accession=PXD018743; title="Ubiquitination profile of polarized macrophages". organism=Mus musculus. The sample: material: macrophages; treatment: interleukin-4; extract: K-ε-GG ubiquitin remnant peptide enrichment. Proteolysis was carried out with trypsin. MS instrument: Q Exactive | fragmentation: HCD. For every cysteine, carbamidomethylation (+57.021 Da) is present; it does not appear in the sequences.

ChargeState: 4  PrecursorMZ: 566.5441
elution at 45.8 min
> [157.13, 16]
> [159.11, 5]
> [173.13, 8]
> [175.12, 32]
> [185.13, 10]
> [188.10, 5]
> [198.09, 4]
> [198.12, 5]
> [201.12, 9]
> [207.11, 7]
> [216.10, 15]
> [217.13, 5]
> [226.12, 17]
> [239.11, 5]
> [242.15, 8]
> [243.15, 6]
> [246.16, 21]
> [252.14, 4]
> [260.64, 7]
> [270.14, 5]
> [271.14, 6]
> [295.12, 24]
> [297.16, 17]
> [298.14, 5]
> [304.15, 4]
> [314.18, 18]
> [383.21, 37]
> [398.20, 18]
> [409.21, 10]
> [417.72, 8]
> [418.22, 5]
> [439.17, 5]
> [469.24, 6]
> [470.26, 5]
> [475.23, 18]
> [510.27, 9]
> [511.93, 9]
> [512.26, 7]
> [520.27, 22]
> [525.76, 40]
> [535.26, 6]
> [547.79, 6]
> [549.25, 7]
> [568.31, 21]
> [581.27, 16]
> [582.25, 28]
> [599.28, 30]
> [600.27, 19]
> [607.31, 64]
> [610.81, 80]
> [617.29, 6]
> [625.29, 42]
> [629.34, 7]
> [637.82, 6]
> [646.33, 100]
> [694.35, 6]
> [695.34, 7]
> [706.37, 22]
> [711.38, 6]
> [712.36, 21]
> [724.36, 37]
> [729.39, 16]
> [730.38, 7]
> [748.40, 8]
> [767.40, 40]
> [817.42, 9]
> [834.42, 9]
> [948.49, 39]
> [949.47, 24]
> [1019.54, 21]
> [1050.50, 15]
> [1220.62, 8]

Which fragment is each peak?
175.12 is y1, 246.16 is y2, 383.21 is y3, 520.27 is y4, 260.64 is y4 2+, 607.31 is y5, 304.15 is y5 2+, 706.37 is y6, 834.42 is y7, 417.72 is y7 2+, 949.47 is y8, 475.23 is y8 2+, 1050.50 is y9, 525.76 is y9 2+, 1220.62 is y11, 610.81 is y11 2+, 646.33 is y12 2+, 767.40 is y13 2+, 511.93 is y13 3+, 712.36 is y19 3+, 216.10 is b2, 617.29 is b6, 730.38 is b7, 817.42 is y7-NH3, 637.82 is y12-NH3 2+, 198.09 is b2-H2O, 297.16 is b3-H2O, 298.14 is b3-NH3, 398.20 is b4-H2O, 599.28 is b6-H2O, 600.27 is b6-NH3, 188.10 is a2, 173.13 is internal VT-CO, 201.12 is internal VT, 242.15 is internal AGL, 314.18 is internal K[GG]A

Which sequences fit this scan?
QSVTNSIK[GG]AGLTDQVSHHAR
Probability correct: 0.99

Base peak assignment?
m/z 646.33 corresponds to y12 2+, i.e. the last 12 residues (AGLTDQVSHHAR), charge 2+.